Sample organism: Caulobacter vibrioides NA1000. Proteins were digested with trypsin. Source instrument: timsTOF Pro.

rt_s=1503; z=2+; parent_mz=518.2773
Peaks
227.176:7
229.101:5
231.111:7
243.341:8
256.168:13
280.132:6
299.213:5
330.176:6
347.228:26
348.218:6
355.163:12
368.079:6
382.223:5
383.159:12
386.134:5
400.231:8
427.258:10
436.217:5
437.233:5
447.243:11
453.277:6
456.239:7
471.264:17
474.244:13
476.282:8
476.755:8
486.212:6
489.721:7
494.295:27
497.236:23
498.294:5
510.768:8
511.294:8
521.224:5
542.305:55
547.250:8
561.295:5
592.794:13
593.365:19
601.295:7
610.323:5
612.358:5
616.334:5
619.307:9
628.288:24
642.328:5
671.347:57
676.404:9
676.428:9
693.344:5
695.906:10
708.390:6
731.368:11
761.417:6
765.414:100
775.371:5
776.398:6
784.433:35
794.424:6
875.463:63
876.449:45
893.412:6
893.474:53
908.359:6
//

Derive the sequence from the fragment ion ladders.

Precursor neutral mass is 1034.540 Da (m/z 518.2773, charge state 2+).

y-ion series, C-terminus onward, starting at 19.018 (water plus a proton):
y ion 347.228: +328.210 = residues left unassigned
y ion 494.295: +147.067 = F
y ion 593.365: +99.070 = V
y ion 708.390: +115.025 = D
y ion 765.414: +57.024 = G
y ion 893.474: +128.060 = Q
How far from the last y ion to MH+? 142.07 = perhaps A + A

Combined: {142.07}QGDVF{328.210}. These steps give only the mass of each gap.

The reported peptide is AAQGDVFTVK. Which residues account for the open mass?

Gap 142.07 -> AA (142.074)
Gap 328.210 -> TVK (328.211)
The peptide's calculated mass is 1034.540 Da.

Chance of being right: 99%
Annotated peaks:
y(3): 347.228
y(4): 494.295
y(5): 593.365
y(6): 708.390
y(7): 765.414
y(8): 893.474
y(8)++: 447.243
y(4)-H2O: 476.282
y(8)-H2O: 875.463
y(8)-NH3: 876.449
y(9)-NH3++: 474.244